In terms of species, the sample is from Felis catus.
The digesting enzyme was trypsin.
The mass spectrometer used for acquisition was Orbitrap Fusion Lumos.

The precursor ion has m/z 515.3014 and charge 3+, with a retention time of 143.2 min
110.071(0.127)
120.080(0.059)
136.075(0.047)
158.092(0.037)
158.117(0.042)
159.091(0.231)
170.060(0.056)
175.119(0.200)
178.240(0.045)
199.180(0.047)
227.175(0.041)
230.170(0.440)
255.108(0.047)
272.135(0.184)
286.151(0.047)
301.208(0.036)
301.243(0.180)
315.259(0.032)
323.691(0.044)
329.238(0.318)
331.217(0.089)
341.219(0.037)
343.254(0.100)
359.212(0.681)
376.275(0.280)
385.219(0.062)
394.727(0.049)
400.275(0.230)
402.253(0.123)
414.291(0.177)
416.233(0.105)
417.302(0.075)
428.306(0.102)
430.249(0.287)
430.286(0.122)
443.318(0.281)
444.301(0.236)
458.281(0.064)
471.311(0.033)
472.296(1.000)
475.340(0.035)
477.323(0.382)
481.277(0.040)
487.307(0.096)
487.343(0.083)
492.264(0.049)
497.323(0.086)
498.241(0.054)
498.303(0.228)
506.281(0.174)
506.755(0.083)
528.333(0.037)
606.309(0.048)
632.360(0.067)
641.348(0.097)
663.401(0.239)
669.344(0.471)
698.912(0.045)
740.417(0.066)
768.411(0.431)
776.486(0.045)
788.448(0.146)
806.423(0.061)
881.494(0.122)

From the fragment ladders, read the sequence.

With a charge of 3+, the precursor at m/z 515.3014 amounts to 1542.882 Da as a neutral molecule.

y series | from C-terminus | start H2O + H+ (19.018):
y1 376.275: +357.257 = K(+229.16)
y2 477.323: +101.048 = T
y3 663.401: +186.078 = W
y4 776.486: +113.085 = L/I
Gap between the last y ion and the whole peptide (MH+): 767.40 = a gap, left open

From a start of one proton (1.007), the b ions read from the N-terminal end:
b1 359.212: +358.205 = E with the terminal +229.16
b2 506.281: +147.069 = F
b3 669.344: +163.063 = Y
b4 768.411: +99.067 = V
b5 881.494: +113.083 = L/I
Subtracting water and the last b ion from MH+: 644.39 = a gap, left open

This spectrum was matched to [TMT6plex]-EFYVLWTK[TMT6plex], which has a computed mass of 1542.885 Da. The mass differences alone cannot distinguish L from I.

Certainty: very high
Assignments: {"376.28": "y1", "477.32": "y2", "663.40": "y3", "776.49": "y4", "359.21": "b1", "506.28": "b2", "669.34": "b3", "768.41": "b4", "881.49": "b5", "323.69": "y3-17^2", "331.22": "a1", "641.35": "a3", "740.42": "a4", "120.08": "imm F", "136.08": "imm Y", "159.09": "imm W", "230.17": "intact tag"}